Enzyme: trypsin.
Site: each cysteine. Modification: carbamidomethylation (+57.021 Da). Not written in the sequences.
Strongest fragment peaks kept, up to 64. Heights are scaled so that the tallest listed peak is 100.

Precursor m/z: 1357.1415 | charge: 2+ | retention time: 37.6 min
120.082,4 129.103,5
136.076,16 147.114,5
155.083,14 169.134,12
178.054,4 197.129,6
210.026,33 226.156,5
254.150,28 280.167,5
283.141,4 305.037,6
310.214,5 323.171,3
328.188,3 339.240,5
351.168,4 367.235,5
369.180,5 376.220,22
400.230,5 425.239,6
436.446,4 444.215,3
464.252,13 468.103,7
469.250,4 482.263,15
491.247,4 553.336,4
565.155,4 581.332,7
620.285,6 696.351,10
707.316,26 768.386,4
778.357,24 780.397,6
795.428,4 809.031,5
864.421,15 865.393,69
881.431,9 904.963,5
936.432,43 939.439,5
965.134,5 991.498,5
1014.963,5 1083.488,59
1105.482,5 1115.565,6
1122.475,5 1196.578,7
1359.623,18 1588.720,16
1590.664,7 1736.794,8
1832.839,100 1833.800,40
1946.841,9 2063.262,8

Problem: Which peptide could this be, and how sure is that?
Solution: GPVLDVDANPFNDYLFASASEDGTAK
P(correct): 0.99
Alternatives: none in contention

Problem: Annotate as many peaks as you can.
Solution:
1832.84,y17
865.39,y9
1083.49,y11
936.43,y10
254.15,b3
707.32,y7
778.36,y8
376.22,y4
1359.62,y13
136.08,imm. Y
1588.72,y15
864.42,b9-NH3
482.26,b5
155.08,b2
464.25,b5-H2O
169.13,int. PV-CO
696.35,b7
881.43,b9
1946.84,y18
581.33,b6
1196.58,y12
425.24,int. PVLD
620.29,y6
197.13,int. PV
147.11,y1
226.16,a3
310.21,int. PVL
367.24,b4
339.24,a4
129.10,y1-H2O
283.14,int. ANP
491.25,y5
120.08,imm. F
553.34,a6
328.19,int. VLD